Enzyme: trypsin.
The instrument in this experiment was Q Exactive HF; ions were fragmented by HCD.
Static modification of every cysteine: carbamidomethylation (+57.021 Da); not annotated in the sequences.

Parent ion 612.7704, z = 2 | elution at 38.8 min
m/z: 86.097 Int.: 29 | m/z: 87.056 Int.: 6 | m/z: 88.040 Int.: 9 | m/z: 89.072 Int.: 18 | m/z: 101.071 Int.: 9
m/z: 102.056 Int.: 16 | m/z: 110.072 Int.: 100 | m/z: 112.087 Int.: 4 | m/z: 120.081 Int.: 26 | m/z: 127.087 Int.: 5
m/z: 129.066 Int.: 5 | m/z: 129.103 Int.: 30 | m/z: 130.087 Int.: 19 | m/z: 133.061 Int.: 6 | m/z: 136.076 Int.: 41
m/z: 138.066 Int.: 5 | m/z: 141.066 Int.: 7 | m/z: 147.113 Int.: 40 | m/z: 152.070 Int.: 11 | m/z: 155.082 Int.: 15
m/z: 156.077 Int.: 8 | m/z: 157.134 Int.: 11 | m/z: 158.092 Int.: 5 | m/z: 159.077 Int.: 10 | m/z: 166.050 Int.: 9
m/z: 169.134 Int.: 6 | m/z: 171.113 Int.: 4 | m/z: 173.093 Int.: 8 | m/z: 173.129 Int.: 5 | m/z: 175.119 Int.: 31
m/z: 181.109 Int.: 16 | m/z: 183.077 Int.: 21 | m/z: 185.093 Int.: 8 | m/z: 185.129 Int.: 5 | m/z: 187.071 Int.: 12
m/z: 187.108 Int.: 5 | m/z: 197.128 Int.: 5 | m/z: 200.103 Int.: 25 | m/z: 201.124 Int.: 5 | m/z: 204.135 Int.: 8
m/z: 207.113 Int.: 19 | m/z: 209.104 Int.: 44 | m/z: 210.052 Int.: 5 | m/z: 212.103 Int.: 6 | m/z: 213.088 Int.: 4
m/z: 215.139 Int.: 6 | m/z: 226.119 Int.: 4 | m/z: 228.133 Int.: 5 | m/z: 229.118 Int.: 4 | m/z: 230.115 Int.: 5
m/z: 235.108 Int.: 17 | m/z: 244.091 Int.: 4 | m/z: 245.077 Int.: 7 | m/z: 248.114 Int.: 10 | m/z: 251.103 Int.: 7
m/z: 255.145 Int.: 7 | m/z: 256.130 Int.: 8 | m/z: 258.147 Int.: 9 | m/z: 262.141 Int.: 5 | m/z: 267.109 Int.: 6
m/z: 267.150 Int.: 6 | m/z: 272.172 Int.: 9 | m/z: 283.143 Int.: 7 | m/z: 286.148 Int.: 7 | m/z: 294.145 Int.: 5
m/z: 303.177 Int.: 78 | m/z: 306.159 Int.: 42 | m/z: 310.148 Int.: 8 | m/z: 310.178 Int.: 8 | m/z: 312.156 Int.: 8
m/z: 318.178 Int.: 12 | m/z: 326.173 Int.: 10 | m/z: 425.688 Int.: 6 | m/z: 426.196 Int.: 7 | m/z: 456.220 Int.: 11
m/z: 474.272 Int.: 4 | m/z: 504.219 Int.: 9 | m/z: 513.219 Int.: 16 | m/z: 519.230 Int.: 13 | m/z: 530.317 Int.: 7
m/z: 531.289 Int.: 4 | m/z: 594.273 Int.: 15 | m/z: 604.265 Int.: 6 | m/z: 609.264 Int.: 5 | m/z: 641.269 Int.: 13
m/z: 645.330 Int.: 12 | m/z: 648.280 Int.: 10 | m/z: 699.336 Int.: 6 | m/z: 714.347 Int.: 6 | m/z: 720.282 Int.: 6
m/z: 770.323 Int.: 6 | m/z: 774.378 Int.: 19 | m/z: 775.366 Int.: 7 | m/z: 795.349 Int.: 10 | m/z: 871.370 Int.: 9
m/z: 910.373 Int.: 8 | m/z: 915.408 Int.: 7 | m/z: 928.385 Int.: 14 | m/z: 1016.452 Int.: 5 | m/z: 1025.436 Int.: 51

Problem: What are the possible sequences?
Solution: AQPGTEYGDMR, high, 99%

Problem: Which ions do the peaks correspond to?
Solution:
88.040: immonium D
101.071: immonium Q
102.056: immonium E
112.087: immonium R-NH3
136.076: immonium Y
158.092: y1-NH3
175.119: y1
183.077: b2-NH3
200.103: b2
256.130: int PGT
283.143: int QPG
306.159: y2
504.219: y9-H2O^2
513.219: y9^2
641.269: y5
770.323: y6
871.370: y7
910.373: y8-H2O
928.385: y8
1025.436: y9